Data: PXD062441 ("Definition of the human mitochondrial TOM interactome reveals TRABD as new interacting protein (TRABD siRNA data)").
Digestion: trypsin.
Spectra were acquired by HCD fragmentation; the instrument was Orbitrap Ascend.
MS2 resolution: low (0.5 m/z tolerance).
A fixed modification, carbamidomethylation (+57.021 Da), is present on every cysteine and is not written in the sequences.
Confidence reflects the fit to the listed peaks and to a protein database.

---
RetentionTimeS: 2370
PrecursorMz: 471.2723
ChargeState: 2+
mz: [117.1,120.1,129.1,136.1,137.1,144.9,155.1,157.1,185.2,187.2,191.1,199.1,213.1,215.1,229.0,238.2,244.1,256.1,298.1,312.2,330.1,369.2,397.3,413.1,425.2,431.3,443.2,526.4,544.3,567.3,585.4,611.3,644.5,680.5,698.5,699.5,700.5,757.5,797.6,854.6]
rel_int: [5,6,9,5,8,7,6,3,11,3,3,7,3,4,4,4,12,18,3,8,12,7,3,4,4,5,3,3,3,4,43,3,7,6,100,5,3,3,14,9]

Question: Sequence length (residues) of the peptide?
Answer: 9 amino acid residues.

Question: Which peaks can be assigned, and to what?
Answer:
y1 +K(+8.01) 155.1
y2 +T 256.1
y3 +L 369.2
y5 +DT 585.4
y6 +L 698.5
y7 +V 797.6
y8 +G 854.6
b2 +SG 144.9
b3 +V 244.1
y1-H2O 137.1
y2-H2O 238.2
y5-H2O 567.3
y6-H2O 680.5
a2 117.1
y6 iso1 699.5

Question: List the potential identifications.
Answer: SGVLDTLTK(+8.01), near certain, 99%

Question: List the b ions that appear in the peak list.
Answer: b2 and b3.

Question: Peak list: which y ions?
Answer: y1, y2, y3, y5, y6, y7 and y8.

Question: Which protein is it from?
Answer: c-Myc-binding protein (MYCBP, Q99417), residues 21 to 29.